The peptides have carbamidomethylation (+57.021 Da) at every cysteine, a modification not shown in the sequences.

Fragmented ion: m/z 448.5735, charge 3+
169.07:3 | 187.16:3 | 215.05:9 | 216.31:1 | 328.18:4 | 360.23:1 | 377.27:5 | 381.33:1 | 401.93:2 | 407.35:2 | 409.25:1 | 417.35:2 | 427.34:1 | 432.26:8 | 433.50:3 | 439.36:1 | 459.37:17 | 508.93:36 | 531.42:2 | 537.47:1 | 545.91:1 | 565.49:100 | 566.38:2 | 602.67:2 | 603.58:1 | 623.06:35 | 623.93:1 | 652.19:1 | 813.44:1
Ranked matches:
* VDIVDRDVWAR, confident, 99%
PTMs: none; Chemical formula: C59H94N18O18; Theoretical neutral mass: 1342.6993 Da; Precursor error: -0.5 ppm; Intensity explained: 89%; Bond coverage: 7 of 10; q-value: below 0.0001; Neutral mass: 1342.699 Da; Residues the ladder does not order: R6-D7, W9-R11
Ion assignments:
* 187.16 = a2+
* 215.05 = b2+
* 328.18 = b3+
* 377.27 = y9+++
* 401.93 = y6++
* 432.26 = y3+
* 459.37 = y7++
* 508.93 = y8++
* 565.49 = y9++
* 623.06 = y10++
* 813.44 = b7+

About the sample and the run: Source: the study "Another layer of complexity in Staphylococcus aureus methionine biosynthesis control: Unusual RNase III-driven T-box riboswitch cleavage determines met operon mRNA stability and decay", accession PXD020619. Material from Staphylococcus aureus subsp. aureus str. Newman was analysed. Conditions of this sample: strain: Newman; material: cells; medium: chemically defined medium without methionine; treatment: methionine addition after methionine deprivation; dose: 10 mM methionine; time: 240 min after methionine addition; method: Orbitrap Elite, label-free. The sample was digested using trypsin. Fragmentation: CID. Low-resolution MS/MS; allow 0.5 m/z on fragment masses.